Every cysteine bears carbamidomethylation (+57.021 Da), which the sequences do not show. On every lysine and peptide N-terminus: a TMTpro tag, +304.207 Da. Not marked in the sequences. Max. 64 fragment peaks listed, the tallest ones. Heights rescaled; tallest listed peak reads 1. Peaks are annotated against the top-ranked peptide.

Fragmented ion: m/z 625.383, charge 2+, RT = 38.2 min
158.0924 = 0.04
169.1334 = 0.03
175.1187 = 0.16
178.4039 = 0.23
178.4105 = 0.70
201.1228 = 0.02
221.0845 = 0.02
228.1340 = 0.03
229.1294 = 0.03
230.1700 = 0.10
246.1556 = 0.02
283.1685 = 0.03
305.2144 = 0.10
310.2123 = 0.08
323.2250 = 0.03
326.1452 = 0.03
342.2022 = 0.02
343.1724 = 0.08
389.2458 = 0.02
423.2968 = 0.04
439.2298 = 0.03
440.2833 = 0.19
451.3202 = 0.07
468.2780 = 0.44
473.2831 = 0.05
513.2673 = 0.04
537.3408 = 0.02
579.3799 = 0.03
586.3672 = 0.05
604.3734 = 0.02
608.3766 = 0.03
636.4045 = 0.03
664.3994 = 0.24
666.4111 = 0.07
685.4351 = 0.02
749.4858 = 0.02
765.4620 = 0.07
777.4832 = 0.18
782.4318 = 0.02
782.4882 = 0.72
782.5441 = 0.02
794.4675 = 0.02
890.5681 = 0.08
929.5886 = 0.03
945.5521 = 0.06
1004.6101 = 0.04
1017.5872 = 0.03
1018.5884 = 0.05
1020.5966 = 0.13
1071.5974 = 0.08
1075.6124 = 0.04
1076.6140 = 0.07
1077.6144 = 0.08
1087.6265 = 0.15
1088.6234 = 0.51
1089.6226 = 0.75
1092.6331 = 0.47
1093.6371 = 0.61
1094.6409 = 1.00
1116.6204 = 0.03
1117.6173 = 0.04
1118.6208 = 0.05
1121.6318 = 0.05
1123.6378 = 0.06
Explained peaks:
| m/z | ion |
|---|---|
| 175.1187 | y1 |
| 246.1556 | y2 |
| 473.2831 | y4 |
| 586.3672 | y5 |
| 685.4351 | y6 |
| 782.4882 | y7 |
| 468.2780 | b1 |
| 664.3994 | b3 |
| 777.4832 | b4 |
| 890.5681 | b5 |
| 1004.6101 | b6 |
| 158.0924 | y1-NH3 |
| 229.1294 | y2-NH3 |
| 343.1724 | y3-NH3 |
| 765.4620 | y7-NH3 |
| 440.2833 | a1 |
| 537.3408 | a2 |
| 636.4045 | a3 |
| 749.4858 | a4 |
| 310.2123 | int. PVI |
| 423.2968 | int. PVIL |
| 608.3766 | int. PVILNA |
| 305.2144 | cleaved tag |
Call: YPVILNAR (99%)
Formula: C52[13C]7H97N13[15N]2O14
Intensity explained: 32%
From protein: Inositol hexakisphosphate and diphosphoinositol-pentakisphosphate kinase 2 (PPIP5K2, O43314)
Species: Homo sapiens
Residues the ladder does not order: none

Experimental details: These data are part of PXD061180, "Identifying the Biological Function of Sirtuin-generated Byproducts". Source organism: Homo sapiens. Sample details: strain: HCT116; material: cell lysate; extract: soluble fraction after 48-58 °C heat gradient; multiplexed treatments: water control, O-acetyl-ADP-ribose, ADP-ribose, nicotinamide, NAD, AMP (1 mM each). The protease used was trypsin. Which instrument and fragmentation? Orbitrap Fusion Lumos and HCD.